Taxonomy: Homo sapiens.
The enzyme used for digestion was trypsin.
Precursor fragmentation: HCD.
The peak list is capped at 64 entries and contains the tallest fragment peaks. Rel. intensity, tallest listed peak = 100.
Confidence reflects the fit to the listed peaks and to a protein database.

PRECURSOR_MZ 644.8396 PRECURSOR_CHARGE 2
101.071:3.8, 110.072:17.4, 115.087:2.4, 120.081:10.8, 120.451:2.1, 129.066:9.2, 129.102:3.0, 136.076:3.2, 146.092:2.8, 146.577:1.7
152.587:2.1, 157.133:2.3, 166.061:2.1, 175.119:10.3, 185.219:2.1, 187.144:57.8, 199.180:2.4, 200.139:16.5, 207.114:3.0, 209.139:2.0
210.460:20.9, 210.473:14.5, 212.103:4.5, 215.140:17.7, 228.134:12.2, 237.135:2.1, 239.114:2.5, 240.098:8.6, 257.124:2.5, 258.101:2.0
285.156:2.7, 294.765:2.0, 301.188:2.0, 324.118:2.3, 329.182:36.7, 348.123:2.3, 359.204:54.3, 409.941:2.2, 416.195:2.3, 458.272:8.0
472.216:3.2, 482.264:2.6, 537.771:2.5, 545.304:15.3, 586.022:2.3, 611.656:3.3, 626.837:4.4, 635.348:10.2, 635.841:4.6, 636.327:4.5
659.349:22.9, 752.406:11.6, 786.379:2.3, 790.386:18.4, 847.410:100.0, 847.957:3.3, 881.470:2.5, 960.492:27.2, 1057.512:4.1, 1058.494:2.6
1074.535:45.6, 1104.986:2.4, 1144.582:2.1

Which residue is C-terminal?
That is arginine (R).

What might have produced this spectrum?
TLNLGMNSVPSR
Est. probability: 0.99
Other possibilities: none

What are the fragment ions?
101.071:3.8 none, 110.072:17.4 none, 115.087:2.4 none, 120.081:10.8 none, 120.451:2.1 none, 129.066:9.2 none, 129.102:3.0 none, 136.076:3.2 none, 146.092:2.8 none, 146.577:1.7 none
152.587:2.1 none, 157.133:2.3 none, 166.061:2.1 none, 175.119:10.3 y1, 185.219:2.1 none, 187.144:57.8 a2, 199.180:2.4 none, 200.139:16.5 internal-LN-CO, 207.114:3.0 none, 209.139:2.0 none
210.460:20.9 none, 210.473:14.5 none, 212.103:4.5 none, 215.140:17.7 b2, 228.134:12.2 internal-LN, 237.135:2.1 none, 239.114:2.5 none, 240.098:8.6 none, 257.124:2.5 none, 258.101:2.0 none
285.156:2.7 internal-NLG, 294.765:2.0 none, 301.188:2.0 a3, 324.118:2.3 none, 329.182:36.7 b3, 348.123:2.3 none, 359.204:54.3 y3, 409.941:2.2 none, 416.195:2.3 internal-NLGM, 458.272:8.0 y4
472.216:3.2 none, 482.264:2.6 b5-NH3, 537.771:2.5 y10²⁺, 545.304:15.3 y5, 586.022:2.3 none, 611.656:3.3 none, 626.837:4.4 none, 635.348:10.2 none, 635.841:4.6 none, 636.327:4.5 parent-NH3²⁺
659.349:22.9 y6, 752.406:11.6 none, 786.379:2.3 none, 790.386:18.4 y7, 847.410:100.0 y8, 847.957:3.3 none, 881.470:2.5 none, 960.492:27.2 y9, 1057.512:4.1 y10-NH3, 1058.494:2.6 none
1074.535:45.6 y10, 1104.986:2.4 none, 1144.582:2.1 none

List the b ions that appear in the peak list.
b2 and b3.

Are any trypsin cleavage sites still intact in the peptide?
No missed sites.

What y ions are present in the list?
y1, y3, y4, y5, y6, y7, y8, y9 and y10.

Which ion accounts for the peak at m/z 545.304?
You are looking at y5 at m/z 545.304, which corresponds to the last 5 residues (SVPSR), charge 1+.